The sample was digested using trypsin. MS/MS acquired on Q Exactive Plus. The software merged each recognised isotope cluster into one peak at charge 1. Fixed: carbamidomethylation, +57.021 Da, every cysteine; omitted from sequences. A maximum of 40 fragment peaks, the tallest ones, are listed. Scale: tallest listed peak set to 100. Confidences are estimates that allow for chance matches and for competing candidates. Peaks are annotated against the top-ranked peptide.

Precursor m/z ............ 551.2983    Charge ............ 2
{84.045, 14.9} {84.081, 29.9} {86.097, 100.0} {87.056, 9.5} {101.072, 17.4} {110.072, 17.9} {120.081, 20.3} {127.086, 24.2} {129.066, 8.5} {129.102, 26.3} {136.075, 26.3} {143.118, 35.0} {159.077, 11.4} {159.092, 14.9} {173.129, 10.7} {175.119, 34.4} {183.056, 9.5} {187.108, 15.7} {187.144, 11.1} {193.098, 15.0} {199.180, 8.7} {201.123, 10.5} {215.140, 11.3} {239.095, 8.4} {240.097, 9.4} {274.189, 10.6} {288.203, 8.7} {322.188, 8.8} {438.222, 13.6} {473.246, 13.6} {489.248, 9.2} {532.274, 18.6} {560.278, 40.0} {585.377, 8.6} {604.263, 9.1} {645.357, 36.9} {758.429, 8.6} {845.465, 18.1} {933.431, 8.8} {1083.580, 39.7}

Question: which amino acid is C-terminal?
Arginine, symbol R.

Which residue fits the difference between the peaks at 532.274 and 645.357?
Gap of 113.083 observed, consistent with residue mass 113.084 for leucine or isoleucine (L/I).

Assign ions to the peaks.
175.119: y1 +R
274.189: y2 +V
532.274: y4 +EE
645.357: y5 +I
758.429: y6 +I
845.465: y7 +S
240.097: b2-NH3
101.072: a1
84.045: E-H2O immonium
86.097: L/I immonium

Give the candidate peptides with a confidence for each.
QQSIIEEVR - almost certain

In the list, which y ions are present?
y1, y2, y4, y5, y6 and y7.